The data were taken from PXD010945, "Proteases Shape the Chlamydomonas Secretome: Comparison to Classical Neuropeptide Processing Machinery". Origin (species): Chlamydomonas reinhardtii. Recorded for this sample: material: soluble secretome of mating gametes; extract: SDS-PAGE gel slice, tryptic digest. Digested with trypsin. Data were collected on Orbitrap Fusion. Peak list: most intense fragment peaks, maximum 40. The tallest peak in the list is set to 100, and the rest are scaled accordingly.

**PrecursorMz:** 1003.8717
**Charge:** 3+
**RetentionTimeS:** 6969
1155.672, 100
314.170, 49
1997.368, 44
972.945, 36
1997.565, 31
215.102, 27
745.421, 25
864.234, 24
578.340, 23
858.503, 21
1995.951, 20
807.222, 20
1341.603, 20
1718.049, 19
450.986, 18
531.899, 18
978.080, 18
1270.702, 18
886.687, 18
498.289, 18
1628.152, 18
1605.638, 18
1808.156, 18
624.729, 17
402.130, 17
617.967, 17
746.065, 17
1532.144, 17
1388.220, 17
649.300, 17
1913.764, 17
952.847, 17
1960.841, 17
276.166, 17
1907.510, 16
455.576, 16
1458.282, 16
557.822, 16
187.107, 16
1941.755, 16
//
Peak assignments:
y2: 276.17
y6: 745.42
y7: 858.50
y10: 1155.67
y10 2+: 578.34
y11: 1270.70
b2: 215.10
b3: 314.17
b5: 498.29
a2: 187.11
Putative peptide: DVVLAEKPVIADDSSSLDPSLLEQLVTR (0.90)
Modified residues: none
Error: +0.5 ppm
Explained intensity: 35%
From protein: Beta-adaptin appendage C-terminal subdomain domain-containing protein (CHLRE_11g478156v5, A0A2K3D8H2)
Species: Chlamydomonas reinhardtii